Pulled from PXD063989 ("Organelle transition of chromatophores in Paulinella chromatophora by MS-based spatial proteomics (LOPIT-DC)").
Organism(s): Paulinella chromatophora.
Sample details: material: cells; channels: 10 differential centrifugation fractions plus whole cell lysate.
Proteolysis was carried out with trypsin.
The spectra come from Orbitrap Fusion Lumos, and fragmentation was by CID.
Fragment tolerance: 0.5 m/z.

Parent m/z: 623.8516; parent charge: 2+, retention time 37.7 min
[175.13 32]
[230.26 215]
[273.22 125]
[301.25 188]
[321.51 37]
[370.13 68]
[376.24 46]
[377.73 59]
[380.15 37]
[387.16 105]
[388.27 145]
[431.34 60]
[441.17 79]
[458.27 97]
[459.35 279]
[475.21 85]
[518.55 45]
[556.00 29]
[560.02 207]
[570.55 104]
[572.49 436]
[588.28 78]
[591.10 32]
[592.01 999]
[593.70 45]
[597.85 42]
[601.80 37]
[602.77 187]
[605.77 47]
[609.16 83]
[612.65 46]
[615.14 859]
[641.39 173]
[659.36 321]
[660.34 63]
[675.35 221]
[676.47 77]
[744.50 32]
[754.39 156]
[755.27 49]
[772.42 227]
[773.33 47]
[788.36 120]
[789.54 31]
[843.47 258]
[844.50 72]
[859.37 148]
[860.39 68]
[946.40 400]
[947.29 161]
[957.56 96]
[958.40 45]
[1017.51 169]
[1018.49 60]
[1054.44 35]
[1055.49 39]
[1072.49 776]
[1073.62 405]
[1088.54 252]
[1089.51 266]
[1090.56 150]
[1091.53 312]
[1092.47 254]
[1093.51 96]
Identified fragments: 615.14 = p-H2O++; 1072.49 = b9+; 572.49 = b4+; 1073.62 = b9+ M+1; 946.40 = y9+; 659.36 = b5+; 459.35 = b3+; 843.47 = b7+; 772.42 = b6+; 675.35 = y6+; 301.25 = b1+; 641.39 = b5-H2O+; 947.29 = y9+ M+1; 754.39 = b6-H2O+; 859.37 = y8+; 388.27 = b2+; 273.22 = a1+; 788.36 = y7+; 387.16 = y3-NH3+; 458.27 = y4-NH3+; 957.56 = b8+; 475.21 = y4+; 441.17 = b3-H2O+; 588.28 = y5+; 676.47 = y6+ M+1; 844.50 = b7+ M+1; 370.13 = b2-H2O+; 860.39 = y8+ M+1; 660.34 = b5+ M+1; 431.34 = a3+; 755.27 = b6-H2O+ M+1; 773.33 = b6+ M+1; 958.40 = b8+ M+1; 1055.49 = b9-NH3+; 1054.44 = b9-H2O+; 744.50 = a6+; 175.13 = y1+; 789.54 = y7+ M+1
Suggested sequence: [TMT6plex]-ASAISIANDR, probability 0.99
Mods: a TMT 6/10/11-plex tag on the N-terminus; Elemental formula: C49[13C]4H92N15[15N]O18; Monoisotopic mass: 1245.6880 Da; Backbone bonds with an ion: 9 of 9; Source protein: Phycocyanin beta subunit (cpcB, B1X534); Protein positions: 136-145; Observed mass: 1245.689 Da